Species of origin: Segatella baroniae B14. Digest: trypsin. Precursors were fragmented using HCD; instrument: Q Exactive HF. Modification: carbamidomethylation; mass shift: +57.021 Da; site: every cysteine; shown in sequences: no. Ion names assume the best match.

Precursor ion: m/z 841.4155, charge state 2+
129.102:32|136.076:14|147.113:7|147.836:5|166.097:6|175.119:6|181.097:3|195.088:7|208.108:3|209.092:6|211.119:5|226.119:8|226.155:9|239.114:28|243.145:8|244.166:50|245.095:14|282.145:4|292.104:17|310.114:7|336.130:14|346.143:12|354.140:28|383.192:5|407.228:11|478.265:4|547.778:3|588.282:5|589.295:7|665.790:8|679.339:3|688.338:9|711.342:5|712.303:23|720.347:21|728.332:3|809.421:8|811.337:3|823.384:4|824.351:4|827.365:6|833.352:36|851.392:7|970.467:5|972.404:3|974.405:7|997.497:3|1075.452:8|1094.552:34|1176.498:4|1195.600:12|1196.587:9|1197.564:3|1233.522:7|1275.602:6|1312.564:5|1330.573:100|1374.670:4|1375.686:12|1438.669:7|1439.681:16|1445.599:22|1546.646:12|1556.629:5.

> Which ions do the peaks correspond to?
y1+	147.113
y2+	244.166
y3+	407.228
y4+	478.265
y9+	997.497
y10+	1094.552
y10++	547.778
y11+	1195.600
y13+	1439.681
y13++	720.347
b2+	243.145
b5+	588.282
b9+	970.467
b12+	1275.602
b13+	1438.669
y1-H2O+	129.102
y2-H2O+	226.155
y11-H2O++	589.295
y13-CH4SO+	1375.686
y13-H2O++	711.342
b2-NH3+	226.119
b13-CH4SO+	1374.670
parent-CH4SO++	809.421
internal PM[+15.9949]T	346.143
internal PGID	383.192
imm Y	136.076

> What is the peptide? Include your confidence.
1. KNPM[+15.9949]TPGIDYAAYPK	confident

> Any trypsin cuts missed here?
1, namely after K1.

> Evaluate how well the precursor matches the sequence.
Error -1.0 ppm vs. calculated m/z 841.4163.

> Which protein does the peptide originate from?
Outer membrane protein (PBR_0606, D8DZK0), residues 1040 to 1054.

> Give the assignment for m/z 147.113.
m/z 147.113 is identified as y1+, representing the last residue (K), charge 1+.